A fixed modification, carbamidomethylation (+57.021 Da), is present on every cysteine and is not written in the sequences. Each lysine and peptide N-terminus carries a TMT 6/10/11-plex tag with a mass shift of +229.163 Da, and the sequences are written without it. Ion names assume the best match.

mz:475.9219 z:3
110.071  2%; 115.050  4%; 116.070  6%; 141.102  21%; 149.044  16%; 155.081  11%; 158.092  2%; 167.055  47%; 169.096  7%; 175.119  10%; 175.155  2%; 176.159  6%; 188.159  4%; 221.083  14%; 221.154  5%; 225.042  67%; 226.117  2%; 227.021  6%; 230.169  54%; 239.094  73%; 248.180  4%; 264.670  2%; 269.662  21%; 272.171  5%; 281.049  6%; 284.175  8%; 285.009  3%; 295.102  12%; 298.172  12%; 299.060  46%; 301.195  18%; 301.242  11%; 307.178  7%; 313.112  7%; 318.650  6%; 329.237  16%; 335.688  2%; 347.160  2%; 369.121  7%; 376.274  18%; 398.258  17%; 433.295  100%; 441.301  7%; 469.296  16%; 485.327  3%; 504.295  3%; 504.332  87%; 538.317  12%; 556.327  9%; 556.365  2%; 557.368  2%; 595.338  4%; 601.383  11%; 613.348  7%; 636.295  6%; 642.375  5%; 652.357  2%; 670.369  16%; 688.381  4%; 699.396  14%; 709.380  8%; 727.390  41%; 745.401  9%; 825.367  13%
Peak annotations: y1 376.274 | y2 433.295 | y3 504.332 | y4 601.383 | y4^2 301.195 | b1 329.237 | b7 825.367 | b2-H3PO4 398.258 | b3-H3PO4 469.296 | b4-H3PO4 556.327 | b4-H2O 636.295 | b5-H3PO4 613.348 | b6-H3PO4 670.369 | b7-H3PO4 727.390 | a1 301.242 | int GPA 226.117 | intact tag 230.169
Peptide call: VS(ph)ASGGGPAGK - 98%
Modified residues: phosphorylation on S2; Theoretical neutral mass: 1424.7430 Da; Protein: Uncharacterized protein (CHLRE_03g202001v5, A0A2K3DZM3); Position in protein: 843-853; Stretches of unproven order: S2-G7

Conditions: Taxon: Chlamydomonas reinhardtii. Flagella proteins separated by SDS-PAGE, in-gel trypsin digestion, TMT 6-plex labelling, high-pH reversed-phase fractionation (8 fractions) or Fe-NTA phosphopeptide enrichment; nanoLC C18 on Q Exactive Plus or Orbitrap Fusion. Recorded for this sample: method: TMT 6-plex, Q Exactive Plus. Enzymatic digestion was performed using trypsin. Fragmentation used: HCD.